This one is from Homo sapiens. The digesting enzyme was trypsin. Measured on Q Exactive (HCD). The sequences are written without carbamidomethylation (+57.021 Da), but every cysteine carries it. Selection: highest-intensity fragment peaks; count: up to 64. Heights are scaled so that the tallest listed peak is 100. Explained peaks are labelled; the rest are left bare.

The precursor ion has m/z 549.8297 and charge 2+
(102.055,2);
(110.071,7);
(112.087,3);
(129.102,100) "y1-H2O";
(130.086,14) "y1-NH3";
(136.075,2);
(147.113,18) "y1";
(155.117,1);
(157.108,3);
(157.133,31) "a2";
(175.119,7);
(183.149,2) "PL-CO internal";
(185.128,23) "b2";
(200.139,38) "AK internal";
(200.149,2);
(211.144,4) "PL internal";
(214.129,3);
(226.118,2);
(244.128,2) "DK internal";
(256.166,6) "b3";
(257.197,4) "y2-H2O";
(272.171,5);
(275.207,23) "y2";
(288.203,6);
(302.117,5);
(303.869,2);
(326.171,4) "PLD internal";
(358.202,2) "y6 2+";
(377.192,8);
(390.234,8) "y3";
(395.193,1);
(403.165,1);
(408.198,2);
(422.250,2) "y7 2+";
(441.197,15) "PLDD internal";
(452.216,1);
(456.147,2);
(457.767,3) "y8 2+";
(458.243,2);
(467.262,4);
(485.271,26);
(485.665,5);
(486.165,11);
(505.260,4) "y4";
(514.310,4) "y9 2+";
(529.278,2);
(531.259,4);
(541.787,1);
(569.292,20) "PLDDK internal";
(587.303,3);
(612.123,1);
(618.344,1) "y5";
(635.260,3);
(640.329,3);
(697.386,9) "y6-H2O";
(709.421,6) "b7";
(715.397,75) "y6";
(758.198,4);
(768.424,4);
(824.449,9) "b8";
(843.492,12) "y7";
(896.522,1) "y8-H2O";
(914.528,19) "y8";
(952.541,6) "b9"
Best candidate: ALAKPLDDKK
P(correct): 99%
Other contenders: n/a
PTMs: none; Calculated mass: 1097.6445 Da; Precursor mass error: +0.4 ppm; Bonds covered: 9 of 9; Observed mass: 1097.645 Da